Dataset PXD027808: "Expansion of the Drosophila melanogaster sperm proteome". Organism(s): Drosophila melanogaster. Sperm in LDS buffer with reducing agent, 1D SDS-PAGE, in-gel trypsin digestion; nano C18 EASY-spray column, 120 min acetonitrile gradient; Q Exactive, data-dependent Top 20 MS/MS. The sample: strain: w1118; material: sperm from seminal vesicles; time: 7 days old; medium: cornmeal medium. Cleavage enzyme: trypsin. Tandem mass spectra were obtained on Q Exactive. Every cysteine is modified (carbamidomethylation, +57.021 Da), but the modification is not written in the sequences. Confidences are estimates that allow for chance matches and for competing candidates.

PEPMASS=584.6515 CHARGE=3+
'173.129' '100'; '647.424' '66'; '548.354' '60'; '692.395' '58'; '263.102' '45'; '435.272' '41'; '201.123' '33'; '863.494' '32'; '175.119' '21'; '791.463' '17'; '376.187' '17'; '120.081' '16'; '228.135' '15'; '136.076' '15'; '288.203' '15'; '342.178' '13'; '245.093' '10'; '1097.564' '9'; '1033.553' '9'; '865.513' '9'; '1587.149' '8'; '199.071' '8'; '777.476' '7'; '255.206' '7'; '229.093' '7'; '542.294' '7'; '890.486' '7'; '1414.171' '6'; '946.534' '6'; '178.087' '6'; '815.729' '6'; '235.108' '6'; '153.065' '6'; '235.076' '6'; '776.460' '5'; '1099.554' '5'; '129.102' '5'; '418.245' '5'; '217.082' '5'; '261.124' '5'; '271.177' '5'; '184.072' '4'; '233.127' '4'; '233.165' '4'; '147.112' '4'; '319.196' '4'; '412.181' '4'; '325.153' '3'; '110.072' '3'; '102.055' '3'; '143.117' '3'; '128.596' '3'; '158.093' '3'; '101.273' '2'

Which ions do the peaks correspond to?
102.055: immonium E, 120.081: immonium F, 158.093: y_1-NH3, 173.129: a_2, 175.119: y_1, 199.071: SE-H2O internal, 201.123: b_2, 217.082: SE internal, 228.135: IN internal, 229.093: NN internal, 235.076: SM[Oxidation] internal, 271.177: y_2-NH3, 288.203: y_2, 342.178: INN internal, 418.245: y_3-NH3, 435.272: y_3, 542.294: b_5, 548.354: y_4, 647.424: y_5, 776.460: y_6, 863.494: y_7, 946.534: y_8-CH4SO, 1097.564: y_9

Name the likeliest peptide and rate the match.
SIINNLSM[Oxidation]SEVIFLR (confidence 0.99)

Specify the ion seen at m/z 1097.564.
Peak at m/z 1097.564, assigned y_9: the last 9 residues (SMSEVIFLR), charge 1+.

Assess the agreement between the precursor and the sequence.
A theoretical m/z of 584.6502 puts the error at +2.2 ppm.